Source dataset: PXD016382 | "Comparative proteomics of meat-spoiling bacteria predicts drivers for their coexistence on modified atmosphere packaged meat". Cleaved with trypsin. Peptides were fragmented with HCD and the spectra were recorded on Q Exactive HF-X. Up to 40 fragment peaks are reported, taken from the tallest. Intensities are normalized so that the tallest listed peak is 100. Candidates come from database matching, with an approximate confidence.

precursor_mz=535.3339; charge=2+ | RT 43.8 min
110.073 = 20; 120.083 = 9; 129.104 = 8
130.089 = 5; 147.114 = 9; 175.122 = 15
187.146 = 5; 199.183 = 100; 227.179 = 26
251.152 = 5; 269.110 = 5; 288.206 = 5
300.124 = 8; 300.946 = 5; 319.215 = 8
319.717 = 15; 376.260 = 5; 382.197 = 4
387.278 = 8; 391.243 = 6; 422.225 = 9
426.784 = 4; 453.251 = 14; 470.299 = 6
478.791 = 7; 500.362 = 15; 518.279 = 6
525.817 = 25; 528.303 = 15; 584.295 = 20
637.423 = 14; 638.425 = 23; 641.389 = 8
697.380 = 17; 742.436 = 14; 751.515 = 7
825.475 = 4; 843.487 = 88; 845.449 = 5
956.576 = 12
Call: IITTLHMLK
Estimated confidence: firm
Competing matches: nothing close
Molecular formula: C49H88N12O12S
Precursor error: +15.6 ppm
Peak annotations: 147.114 [y1], 391.243 [y3], 528.303 [y4], 641.389 [y5], 742.436 [y6], 843.487 [y7], 956.576 [y8], 478.791 [y8++], 227.179 [b2], 129.104 [y1-H2O], 130.089 [y1-NH3], 825.475 [y7-H2O], 199.183 [a2], 251.152 [internal-LH], 269.110 [internal-HM], 382.197 [internal-LHM], 453.251 [internal-TTLH], 110.073 [imm(H)]